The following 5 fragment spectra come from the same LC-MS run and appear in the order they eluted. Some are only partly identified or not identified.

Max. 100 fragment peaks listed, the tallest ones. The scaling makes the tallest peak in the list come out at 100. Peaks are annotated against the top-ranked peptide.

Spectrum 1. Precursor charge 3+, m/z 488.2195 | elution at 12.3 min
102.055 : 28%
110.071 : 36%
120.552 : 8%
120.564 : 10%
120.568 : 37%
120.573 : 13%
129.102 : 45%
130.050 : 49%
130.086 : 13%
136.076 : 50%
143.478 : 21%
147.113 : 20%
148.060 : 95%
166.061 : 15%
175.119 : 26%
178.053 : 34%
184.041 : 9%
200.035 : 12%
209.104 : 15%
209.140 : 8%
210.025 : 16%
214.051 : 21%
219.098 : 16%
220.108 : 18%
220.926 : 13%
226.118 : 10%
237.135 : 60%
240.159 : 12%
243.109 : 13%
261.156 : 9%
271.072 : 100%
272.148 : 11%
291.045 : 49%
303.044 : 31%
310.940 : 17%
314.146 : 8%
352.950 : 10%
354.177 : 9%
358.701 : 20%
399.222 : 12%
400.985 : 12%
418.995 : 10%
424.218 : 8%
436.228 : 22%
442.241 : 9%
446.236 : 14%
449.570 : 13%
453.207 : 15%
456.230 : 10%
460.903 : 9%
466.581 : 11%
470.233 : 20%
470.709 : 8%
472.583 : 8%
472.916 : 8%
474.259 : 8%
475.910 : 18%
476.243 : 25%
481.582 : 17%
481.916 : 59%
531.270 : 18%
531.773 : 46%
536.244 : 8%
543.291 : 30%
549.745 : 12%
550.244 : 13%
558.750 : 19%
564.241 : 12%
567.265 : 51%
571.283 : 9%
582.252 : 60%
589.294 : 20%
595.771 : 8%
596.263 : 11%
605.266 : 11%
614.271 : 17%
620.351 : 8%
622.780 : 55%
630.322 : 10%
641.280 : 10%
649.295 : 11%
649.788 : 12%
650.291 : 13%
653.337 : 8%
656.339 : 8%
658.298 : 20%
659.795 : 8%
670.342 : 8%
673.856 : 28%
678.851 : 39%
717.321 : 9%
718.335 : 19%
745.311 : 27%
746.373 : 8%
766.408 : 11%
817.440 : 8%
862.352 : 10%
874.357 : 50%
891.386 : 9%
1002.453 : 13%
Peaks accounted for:
| m/z | ion |
|---|---|
| 148.060 | y1 |
| 219.098 | y2 |
| 589.294 | y5 |
| 718.335 | y6 |
| 237.135 | b2 |
| 453.207 | b4 |
| 582.252 | b5 |
| 745.311 | b6 |
| 874.357 | b7 |
| 1002.453 | b8 |
| 558.750 | b9^2 |
| 622.780 | b10^2 |
| 658.298 | b11^2 |
| 130.050 | y1-H2O |
| 571.283 | y5-H2O |
| 564.241 | b5-H2O |
| 549.745 | b9-H2O^2 |
| 614.271 | b10-NH3^2 |
| 649.295 | b11-H2O^2 |
| 649.788 | b11-NH3^2 |
| 209.140 | a2 |
| 717.321 | a6 |
| 314.146 | int(NQA) |
| 442.241 | int(KNQA) |
| 102.055 | immonium E |
| 110.071 | immonium H |
| 136.076 | immonium Y |
| 550.244 | b9-H2O^2+i |
| 650.291 | b11-NH3^2+i |
Best match: VHSEEYEKNQAE, almost certain
Calculated monoisotopic mass: 1461.6372 Da; Precursor error: -0.4 ppm; Organism: Caenorhabditis elegans; Termini: one end was not made by the enzyme

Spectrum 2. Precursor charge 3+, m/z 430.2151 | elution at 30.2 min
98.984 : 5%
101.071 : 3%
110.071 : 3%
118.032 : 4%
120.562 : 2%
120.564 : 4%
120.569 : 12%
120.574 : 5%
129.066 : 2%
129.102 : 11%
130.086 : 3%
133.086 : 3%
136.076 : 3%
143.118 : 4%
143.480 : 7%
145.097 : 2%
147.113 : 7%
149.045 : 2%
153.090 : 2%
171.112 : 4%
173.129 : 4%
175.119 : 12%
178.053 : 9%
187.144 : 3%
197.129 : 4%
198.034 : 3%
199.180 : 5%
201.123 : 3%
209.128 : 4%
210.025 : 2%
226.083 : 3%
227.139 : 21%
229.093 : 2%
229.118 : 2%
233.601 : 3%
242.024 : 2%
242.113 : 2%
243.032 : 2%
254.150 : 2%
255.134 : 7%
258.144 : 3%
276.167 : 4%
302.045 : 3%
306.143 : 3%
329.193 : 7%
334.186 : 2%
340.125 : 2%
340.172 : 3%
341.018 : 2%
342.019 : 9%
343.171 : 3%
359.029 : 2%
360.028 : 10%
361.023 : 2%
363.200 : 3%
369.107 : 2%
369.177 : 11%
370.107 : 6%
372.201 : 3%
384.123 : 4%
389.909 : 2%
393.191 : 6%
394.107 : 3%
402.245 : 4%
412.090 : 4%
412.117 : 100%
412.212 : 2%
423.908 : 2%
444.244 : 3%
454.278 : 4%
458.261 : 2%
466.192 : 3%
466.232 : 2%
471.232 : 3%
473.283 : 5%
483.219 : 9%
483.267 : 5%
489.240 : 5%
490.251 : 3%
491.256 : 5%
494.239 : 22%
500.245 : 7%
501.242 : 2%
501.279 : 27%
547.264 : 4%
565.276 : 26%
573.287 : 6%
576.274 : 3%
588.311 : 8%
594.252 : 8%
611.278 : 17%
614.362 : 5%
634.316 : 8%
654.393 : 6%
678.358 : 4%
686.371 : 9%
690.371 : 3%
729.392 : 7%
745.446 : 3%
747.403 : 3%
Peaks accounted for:
| m/z | ion |
|---|---|
| 175.119 | y1 |
| 393.191 | y3 |
| 494.239 | y4 |
| 565.276 | y5 |
| 678.358 | y6 |
| 255.134 | b2 |
| 369.177 | b3 |
| 483.219 | b4 |
| 611.278 | b5 |
| 329.193 | y3-CH4SO |
| 501.279 | y5-CH4SO |
| 547.264 | y5-H2O |
| 614.362 | y6-CH4SO |
| 466.192 | b4-NH3 |
| 594.252 | b5-NH3 |
| 227.139 | a2 |
| 101.071 | immonium Q |
Best match: [Delta:H(2)C(2)]-DLNNQLATAM[Oxidation]R, highly likely
Calculated monoisotopic mass: 1287.6241 Da; Precursor error: -0.5 ppm; Organism: Caenorhabditis elegans

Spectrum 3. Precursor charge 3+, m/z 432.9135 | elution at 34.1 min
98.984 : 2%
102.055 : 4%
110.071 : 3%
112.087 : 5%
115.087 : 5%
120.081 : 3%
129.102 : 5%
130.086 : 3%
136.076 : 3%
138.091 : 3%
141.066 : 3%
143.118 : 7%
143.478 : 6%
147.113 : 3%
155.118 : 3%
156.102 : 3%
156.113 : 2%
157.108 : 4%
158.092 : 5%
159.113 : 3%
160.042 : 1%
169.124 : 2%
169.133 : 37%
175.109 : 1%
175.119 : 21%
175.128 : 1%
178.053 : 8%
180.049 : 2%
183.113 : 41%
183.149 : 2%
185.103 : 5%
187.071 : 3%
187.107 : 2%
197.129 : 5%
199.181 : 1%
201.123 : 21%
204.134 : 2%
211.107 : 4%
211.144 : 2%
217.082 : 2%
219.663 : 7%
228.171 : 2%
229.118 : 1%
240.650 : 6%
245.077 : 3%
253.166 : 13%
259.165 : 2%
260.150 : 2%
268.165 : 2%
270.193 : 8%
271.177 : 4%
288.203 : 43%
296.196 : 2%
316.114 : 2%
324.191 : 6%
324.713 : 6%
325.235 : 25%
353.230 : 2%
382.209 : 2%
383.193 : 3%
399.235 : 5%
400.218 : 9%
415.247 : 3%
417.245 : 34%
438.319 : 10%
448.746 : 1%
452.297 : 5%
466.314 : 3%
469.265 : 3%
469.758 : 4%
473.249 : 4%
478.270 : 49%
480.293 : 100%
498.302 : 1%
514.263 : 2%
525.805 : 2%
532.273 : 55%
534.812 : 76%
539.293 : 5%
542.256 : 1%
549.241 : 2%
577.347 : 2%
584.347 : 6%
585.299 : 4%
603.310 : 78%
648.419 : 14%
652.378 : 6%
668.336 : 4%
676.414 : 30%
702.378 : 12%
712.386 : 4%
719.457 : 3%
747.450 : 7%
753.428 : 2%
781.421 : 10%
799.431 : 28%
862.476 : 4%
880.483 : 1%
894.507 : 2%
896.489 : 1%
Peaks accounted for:
| m/z | ion |
|---|---|
| 147.113 | y1 |
| 478.270 | y7^2 |
| 534.812 | y8^2 |
| 584.347 | y9^2 |
| 229.118 | b2 |
| 498.302 | b4 |
| 799.431 | b6 |
| 400.218 | b6^2 |
| 129.102 | y1-H2O |
| 130.086 | y1-NH3 |
| 469.265 | y7-H2O^2 |
| 469.758 | y7-NH3^2 |
| 525.805 | y8-H2O^2 |
| 211.107 | b2-H2O |
| 324.191 | b3-H2O |
| 480.293 | b4-H2O |
| 240.650 | b4-H2O^2 |
| 781.421 | b6-H2O |
| 102.055 | a1 |
| 201.123 | a2 |
| 110.071 | immonium H |
| 112.087 | immonium R-NH3 |
Best match: EVIRDK[Carboxymethyl]TLHK, more likely than not

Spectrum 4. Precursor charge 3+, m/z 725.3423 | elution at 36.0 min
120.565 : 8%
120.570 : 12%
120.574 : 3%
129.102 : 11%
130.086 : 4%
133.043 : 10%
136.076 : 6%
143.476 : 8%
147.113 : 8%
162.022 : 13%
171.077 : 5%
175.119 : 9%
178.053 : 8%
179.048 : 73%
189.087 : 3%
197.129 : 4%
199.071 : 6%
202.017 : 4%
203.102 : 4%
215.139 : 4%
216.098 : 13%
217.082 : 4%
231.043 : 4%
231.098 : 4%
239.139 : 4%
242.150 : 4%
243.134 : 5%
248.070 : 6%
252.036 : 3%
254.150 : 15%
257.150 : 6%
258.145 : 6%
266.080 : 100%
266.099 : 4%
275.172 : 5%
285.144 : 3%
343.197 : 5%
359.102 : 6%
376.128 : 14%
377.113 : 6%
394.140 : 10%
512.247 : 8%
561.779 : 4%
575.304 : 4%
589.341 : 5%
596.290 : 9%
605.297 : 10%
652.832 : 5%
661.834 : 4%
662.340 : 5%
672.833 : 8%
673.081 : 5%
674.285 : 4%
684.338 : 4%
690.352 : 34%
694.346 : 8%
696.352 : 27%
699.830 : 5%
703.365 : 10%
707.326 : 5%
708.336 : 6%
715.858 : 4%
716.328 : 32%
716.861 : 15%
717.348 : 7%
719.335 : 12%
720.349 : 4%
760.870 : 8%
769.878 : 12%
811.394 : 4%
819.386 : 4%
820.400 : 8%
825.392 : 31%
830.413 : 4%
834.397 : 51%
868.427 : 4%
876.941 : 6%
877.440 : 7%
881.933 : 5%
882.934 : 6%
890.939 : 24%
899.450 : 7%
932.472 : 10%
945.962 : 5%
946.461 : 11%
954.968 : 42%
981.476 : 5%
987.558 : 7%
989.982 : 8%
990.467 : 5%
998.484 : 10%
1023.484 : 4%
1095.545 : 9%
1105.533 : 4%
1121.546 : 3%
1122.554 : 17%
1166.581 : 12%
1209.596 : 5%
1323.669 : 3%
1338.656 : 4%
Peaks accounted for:
| m/z | ion |
|---|---|
| 179.048 | y1 |
| 266.080 | y2 |
| 394.140 | y3 |
| 343.197 | b4 |
| 1023.484 | b10 |
| 512.247 | b10^2 |
| 1122.554 | b11 |
| 561.779 | b11^2 |
| 1209.596 | b12 |
| 605.297 | b12^2 |
| 661.834 | b13^2 |
| 769.878 | b15^2 |
| 834.397 | b16^2 |
| 890.939 | b17^2 |
| 954.968 | b18^2 |
| 998.484 | b19^2 |
| 248.070 | y2-H2O |
| 376.128 | y3-H2O |
| 377.113 | y3-NH3 |
| 254.150 | b3-H2O |
| 1105.533 | b11-NH3 |
| 596.290 | b12-H2O^2 |
| 652.832 | b13-H2O^2 |
| 717.348 | b14-H2O^2 |
| 760.870 | b15-H2O^2 |
| 825.392 | b16-H2O^2 |
| 881.933 | b17-H2O^2 |
| 945.962 | b18-H2O^2 |
| 946.461 | b18-NH3^2 |
| 719.335 | p-H2O^3 |
| 189.087 | int(ES-CO) |
| 197.129 | int(TI-H2O) |
| 199.071 | int(ES-H2O) |
| 215.139 | int(TI) |
| 216.098 | int(QS) |
| 217.082 | int(ES) |
| 242.150 | int(IQ) |
| 243.134 | int(IE) |
| 133.043 | immonium C(cam) |
| 662.340 | b13^2+i |
Best match: GTIANDKGEHVSIESEIQSC[Carbamidomethyl], almost certain
Calculated monoisotopic mass: 2172.9957 Da; Precursor error: +4.3 ppm; Organism: Caenorhabditis elegans; Termini: one end was not made by the enzyme

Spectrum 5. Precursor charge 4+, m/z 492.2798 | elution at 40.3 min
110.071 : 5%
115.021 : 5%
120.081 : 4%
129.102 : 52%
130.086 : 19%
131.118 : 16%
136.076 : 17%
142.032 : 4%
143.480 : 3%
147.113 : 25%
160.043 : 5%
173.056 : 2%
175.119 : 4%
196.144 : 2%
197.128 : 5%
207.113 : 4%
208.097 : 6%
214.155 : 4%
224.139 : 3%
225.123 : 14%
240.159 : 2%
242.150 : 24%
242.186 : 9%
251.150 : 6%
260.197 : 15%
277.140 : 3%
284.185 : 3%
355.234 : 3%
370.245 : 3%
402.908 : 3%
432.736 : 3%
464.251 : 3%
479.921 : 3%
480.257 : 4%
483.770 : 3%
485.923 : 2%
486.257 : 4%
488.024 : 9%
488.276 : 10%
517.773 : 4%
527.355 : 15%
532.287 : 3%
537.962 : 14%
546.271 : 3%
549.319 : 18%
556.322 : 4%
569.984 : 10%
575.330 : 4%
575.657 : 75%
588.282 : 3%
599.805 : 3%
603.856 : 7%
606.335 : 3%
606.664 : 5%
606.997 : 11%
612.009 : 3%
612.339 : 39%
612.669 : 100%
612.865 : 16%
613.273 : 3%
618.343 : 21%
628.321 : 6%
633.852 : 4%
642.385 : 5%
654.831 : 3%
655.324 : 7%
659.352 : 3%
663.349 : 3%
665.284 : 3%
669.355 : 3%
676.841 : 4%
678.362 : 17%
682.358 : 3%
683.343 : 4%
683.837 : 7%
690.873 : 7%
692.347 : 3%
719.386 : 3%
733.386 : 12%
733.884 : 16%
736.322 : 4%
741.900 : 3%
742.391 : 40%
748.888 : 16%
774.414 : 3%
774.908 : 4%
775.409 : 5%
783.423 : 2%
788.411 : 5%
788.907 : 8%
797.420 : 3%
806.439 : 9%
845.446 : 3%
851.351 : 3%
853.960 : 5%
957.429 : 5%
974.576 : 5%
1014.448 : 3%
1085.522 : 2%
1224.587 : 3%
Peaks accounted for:
| m/z | ion |
|---|---|
| 147.113 | y1 |
| 260.197 | y2 |
| 527.355 | y5 |
| 642.385 | y6 |
| 549.319 | y10^2 |
| 678.362 | y12^2 |
| 742.391 | y13^2 |
| 806.439 | y14^2 |
| 537.962 | y14^3 |
| 575.657 | y15^3 |
| 618.343 | y16^3 |
| 242.150 | b2 |
| 355.234 | b3 |
| 748.888 | b13^2 |
| 797.420 | b14^2 |
| 853.960 | b15^2 |
| 129.102 | y1-H2O |
| 130.086 | y1-NH3 |
| 242.186 | y2-H2O |
| 483.770 | y9-H2O^2 |
| 669.355 | y12-H2O^2 |
| 733.386 | y13-H2O^2 |
| 733.884 | y13-NH3^2 |
| 224.139 | b2-H2O |
| 225.123 | b2-NH3 |
| 788.411 | b14-H2O^2 |
| 788.907 | b14-NH3^2 |
| 845.446 | b15-NH3^2 |
| 214.155 | a2 |
| 488.024 | p-NH3^4 |
| 173.056 | int(N[Deamidated]G) |
| 370.245 | int(QLK) |
| 488.276 | p-NH3^4+i |
Best match: LQLKQEEIRADN[Deamidated]GPIIK, almost certain
Calculated monoisotopic mass: 1965.0895 Da; Precursor error: +0.3 ppm; Organism: Caenorhabditis elegans

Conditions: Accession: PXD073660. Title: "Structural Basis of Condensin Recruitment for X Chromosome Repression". The specimen is from Caenorhabditis elegans. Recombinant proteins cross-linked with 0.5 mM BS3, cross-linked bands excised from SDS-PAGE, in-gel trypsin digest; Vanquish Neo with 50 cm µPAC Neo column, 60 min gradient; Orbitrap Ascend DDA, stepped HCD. Recorded for this sample: treatment: BS3 cross-linking; dose: 0.5 mM BS3; extract: in-gel trypsin digest of cross-linked bands. Cleaved with trypsin. Spectrometer: Orbitrap Ascend.